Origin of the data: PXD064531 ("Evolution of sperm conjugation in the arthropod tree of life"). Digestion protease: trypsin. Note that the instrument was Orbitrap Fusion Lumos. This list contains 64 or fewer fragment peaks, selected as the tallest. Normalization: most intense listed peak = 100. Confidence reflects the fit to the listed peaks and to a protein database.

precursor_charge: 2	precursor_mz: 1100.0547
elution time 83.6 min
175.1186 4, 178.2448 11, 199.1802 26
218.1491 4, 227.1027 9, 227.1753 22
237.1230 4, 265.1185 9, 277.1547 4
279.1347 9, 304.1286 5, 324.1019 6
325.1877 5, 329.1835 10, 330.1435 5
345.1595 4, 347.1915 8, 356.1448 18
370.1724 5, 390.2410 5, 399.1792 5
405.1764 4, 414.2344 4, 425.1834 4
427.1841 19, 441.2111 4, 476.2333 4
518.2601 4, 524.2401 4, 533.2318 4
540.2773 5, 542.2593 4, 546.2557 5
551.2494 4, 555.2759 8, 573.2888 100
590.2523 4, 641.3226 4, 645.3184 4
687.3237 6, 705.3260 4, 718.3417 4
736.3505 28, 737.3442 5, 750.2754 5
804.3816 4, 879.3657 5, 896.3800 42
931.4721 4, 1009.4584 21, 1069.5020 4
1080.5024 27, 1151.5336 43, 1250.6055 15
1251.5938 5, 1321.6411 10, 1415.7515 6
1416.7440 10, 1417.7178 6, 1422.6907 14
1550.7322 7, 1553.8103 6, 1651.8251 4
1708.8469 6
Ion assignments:
218.1491 → y2
347.1915 → y3
476.2333 → y4
573.2888 → y5
736.3505 → y6
896.3800 → y7
1009.4584 → y8
1080.5024 → y9
1151.5336 → y10
1250.6055 → y11
1321.6411 → y12
1422.6907 → y13
1550.7322 → y15
227.1753 → b2
390.2410 → b3
329.1835 → y3-H2O
555.2759 → y5-H2O
718.3417 → y6-H2O
199.1802 → a2
227.1027 → int. PE
237.1230 → int. YT-CO
265.1185 → int. YT
277.1547 → int. IY
324.1019 → int. C(cam)Y
345.1595 → int. AIC(cam)
356.1448 → int. PEE
427.1841 → int. PEEA
What it could be:
1. IIYTGTGATAVAAIC(cam)YPEEAK | 99%
Modified residues: carbamidomethylation on C15 | Molecular formula: C98H155N23O32S | Calculated mass: 2198.0929 Da | Precursor mass error: +0.9 ppm | Intensity explained: 71% | Backbone bonds with an ion: 15 of 20 | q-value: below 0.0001 | Order taken from the database: T4-T6, G7-A8, A20-K21